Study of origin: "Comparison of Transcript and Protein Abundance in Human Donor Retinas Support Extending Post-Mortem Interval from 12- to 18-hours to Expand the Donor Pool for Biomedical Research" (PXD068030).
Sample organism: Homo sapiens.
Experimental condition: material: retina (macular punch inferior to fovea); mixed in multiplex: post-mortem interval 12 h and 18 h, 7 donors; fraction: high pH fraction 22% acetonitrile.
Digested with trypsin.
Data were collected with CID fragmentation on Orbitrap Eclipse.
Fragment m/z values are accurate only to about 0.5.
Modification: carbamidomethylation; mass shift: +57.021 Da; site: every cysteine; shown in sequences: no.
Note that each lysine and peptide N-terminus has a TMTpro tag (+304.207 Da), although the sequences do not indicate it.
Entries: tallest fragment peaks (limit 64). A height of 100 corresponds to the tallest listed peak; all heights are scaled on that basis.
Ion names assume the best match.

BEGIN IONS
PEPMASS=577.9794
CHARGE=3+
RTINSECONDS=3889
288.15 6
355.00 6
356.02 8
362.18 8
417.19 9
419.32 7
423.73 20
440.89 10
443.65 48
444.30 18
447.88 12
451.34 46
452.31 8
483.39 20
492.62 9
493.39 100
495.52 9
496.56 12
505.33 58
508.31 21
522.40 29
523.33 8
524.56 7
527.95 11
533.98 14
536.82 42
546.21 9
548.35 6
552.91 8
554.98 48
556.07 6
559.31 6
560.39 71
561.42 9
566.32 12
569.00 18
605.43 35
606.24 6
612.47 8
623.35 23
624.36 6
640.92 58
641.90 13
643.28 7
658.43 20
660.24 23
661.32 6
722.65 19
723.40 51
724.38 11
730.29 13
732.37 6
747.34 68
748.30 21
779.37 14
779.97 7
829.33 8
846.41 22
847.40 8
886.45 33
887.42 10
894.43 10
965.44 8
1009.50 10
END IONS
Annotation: 288.15 = y2 +LR, 417.19 = y3 +E, 546.21 = y4 +E, 660.24 = y5 +N, 747.34 = y6 +S, 846.41 = y7 +V, 423.73 = y7(2+), 1009.50 = y8 +Y, 505.33 = y8(2+), 560.39 = b3 +AIA, 723.40 = b4 +Y, 886.45 = b5 +Y, 493.39 = b6(2+) +V, 536.82 = b7(2+) +S, 658.43 = b9(2+) +NE, 779.37 = b11(2+) +EL, 643.28 = y5-17, 730.29 = y6-17, 527.95 = b7-18(2+), 561.42 = b3 iso1, 661.32 = y5 iso1, 724.38 = b4 iso1, 748.30 = y6 iso1, 847.40 = y7 iso1, 887.42 = b5 iso1
Proposed sequence: AIAYYVSNEELR (confident)
Modifications: only the fixed ones
Elemental formula: C72[13C]7H123N17[15N]2O24
Theoretical neutral mass: 1730.9164 Da
Error: -0.0 ppm
Bond coverage: 9 of 11
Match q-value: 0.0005
From protein: Elongation factor 1-gamma (EEF1G, P26641)
Order not fixed by the main ion series: A1-A3